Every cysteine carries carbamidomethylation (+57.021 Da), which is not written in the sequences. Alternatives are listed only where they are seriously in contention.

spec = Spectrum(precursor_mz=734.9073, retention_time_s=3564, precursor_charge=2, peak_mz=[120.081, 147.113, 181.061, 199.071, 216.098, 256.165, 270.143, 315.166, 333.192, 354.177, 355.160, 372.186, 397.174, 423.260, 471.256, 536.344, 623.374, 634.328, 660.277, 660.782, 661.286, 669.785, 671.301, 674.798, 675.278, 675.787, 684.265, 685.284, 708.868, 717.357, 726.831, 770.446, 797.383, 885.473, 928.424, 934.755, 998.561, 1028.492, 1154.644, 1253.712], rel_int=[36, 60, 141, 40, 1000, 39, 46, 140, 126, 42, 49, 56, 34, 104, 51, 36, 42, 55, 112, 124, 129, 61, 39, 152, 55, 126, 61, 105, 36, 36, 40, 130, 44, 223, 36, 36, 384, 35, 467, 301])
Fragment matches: 147.113 -> y1; 423.260 -> y3; 536.344 -> y4; 623.374 -> y5; 770.446 -> y6; 885.473 -> y7; 998.561 -> y8; 1154.644 -> y10; 1253.712 -> y11; 216.098 -> b2; 315.166 -> b3; 372.186 -> b4; 471.256 -> b5; 199.071 -> b2-NH3; 354.177 -> b4-H2O; 355.160 -> b4-NH3; 256.165 -> internal-VGV; 120.081 -> immonium F
Candidate: SQVGVIDFSLYLK
Estimated probability: 0.99
Cleavages seen: 10 of 12
Protein match: RUN and FYVE domain-containing protein 1 (RUFY1, Q96T51)
Residues: 275-287
Precursor neutral mass: 1467.800 Da
Residues the ladder does not order: S1-Q2, Y11-L12

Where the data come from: This one is from Homo sapiens. MS/MS fragmentation: HCD.